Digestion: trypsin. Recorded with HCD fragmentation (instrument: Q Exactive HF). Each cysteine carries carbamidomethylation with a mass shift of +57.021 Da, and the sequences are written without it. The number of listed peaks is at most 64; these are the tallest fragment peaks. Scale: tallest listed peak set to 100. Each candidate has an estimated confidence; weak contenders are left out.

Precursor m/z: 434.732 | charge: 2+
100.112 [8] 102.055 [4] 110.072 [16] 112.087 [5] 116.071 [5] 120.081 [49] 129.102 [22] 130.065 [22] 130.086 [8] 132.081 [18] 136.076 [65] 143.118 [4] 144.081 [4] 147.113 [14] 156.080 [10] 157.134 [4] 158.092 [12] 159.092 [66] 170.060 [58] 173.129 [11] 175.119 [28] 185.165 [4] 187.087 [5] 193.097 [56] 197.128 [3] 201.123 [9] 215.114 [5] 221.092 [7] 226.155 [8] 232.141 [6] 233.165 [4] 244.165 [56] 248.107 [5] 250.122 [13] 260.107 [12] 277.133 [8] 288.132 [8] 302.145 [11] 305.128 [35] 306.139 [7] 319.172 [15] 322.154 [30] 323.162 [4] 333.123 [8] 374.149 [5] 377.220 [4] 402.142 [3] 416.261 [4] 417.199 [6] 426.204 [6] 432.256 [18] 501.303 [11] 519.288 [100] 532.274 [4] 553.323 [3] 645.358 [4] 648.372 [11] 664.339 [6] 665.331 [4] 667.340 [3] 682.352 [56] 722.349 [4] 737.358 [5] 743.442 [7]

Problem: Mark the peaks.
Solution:
m/z 147.113: y1
m/z 244.165: y2
m/z 501.303: y5
m/z 648.372: y6
m/z 221.092: b2
m/z 722.349: b7
m/z 129.102: y1-H2O
m/z 130.086: y1-NH3
m/z 226.155: y2-H2O
m/z 193.097: a2
m/z 120.081: imm(F)
m/z 136.076: imm(Y)

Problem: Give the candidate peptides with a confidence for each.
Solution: GYFSAVPK
Estimated probability: 95%
Could also be: none
Looks chimeric with: WYSLSGR, 2+, precursor 434.72. Ions: y1 175.119, y2 232.141, y3 319.172, y4 432.256, y5 519.288, y6 682.352